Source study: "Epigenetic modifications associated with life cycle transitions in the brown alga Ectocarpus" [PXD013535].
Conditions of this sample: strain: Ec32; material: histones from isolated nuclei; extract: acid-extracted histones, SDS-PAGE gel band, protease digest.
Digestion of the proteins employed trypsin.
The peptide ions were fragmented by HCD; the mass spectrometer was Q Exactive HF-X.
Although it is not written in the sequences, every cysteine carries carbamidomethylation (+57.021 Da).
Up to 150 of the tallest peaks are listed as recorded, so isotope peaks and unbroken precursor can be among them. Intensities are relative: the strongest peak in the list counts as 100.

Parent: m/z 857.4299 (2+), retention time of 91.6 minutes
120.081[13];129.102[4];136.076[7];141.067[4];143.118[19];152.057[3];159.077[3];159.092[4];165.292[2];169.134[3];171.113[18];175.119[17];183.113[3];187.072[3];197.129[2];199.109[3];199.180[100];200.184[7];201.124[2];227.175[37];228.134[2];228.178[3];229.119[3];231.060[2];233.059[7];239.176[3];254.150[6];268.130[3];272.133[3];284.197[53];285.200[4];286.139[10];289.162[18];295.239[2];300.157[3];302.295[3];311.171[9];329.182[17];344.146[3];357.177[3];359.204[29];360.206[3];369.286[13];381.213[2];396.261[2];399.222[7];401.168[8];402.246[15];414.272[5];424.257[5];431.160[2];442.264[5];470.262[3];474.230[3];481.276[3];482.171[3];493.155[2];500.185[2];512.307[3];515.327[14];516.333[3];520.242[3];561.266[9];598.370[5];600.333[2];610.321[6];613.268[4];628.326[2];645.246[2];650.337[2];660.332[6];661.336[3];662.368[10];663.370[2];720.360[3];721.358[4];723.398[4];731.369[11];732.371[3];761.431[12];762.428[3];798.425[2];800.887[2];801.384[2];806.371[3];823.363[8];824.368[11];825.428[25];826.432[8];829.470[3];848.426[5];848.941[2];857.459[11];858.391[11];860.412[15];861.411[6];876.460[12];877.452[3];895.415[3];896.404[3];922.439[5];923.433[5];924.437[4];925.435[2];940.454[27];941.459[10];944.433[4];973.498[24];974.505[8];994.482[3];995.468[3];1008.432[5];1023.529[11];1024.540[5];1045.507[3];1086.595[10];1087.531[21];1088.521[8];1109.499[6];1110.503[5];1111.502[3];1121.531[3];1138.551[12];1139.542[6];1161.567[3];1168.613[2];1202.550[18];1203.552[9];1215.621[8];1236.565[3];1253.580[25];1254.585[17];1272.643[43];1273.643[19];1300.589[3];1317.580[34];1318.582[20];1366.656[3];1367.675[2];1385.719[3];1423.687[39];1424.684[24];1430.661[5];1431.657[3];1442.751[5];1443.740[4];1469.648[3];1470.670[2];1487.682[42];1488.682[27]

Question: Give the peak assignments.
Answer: 120.081 (imm F), 136.076 (imm Y), 143.118 (internal IG-28), 171.113 (internal IG), 175.119 (y1), 199.180 (a2), 200.184 (a2 M+1), 201.124 (internal LD-28), 227.175 (b2), 228.134 (internal LN), 228.178 (b2 M+1), 229.119 (internal LD), 231.060 (internal DD), 272.133 (y2-17), 284.197 (b3), 285.200 (b3 M+1), 286.139 (internal GLD), 289.162 (y2), 344.146 (internal LDD), 399.222 (internal IGLD), 401.168 (internal GLDD), 402.246 (y3), 493.155 (internal DDFD), 512.307 (b5), 515.327 (y4), 516.333 (y4 M+1), 598.370 (y5-64), 662.368 (y5), 663.370 (y5 M+1), 761.431 (y6-64), 762.428 (y6-64 M+1), 800.887 (y13^2), 801.384 (y13^2 M+1), 825.428 (y6), 826.432 (y6 M+1), 848.426 (prec-18^2), 876.460 (y7-64), 922.439 (y7-18), 940.454 (y7), 941.459 (y7 M+1), 1023.529 (y8-64), 1024.540 (y8-64 M+1), 1087.531 (y8), 1138.551 (y9-64), 1202.550 (y9), 1203.552 (y9 M+1), 1253.580 (y10-64), 1254.585 (y10-64 M+1), 1317.580 (y10), 1318.582 (y10 M+1), 1366.656 (y11-64), 1423.687 (y12-64), 1424.684 (y12-64 M+1), 1430.661 (y11), 1431.657 (y11 M+1), 1487.682 (y12), 1488.682 (y12 M+1)

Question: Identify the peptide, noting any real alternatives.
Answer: LIGLDDFDYM[+15.9949]LLNR - confident
Probably mixed in: GTIGIGEIIEAVSDPSR, 2+, precursor 857.45. Ions: 159.077 (b2), 329.182 (b4), 359.204 (y3), 442.264 (b5), 474.230 (y4), 561.266 (y5), 628.326 (b7), 660.332 (y6), 731.369 (y7), 860.412 (y8), 973.498 (y9), 1215.621 (y11), 1272.643 (y12), 1385.719 (y13), 1442.751 (y14)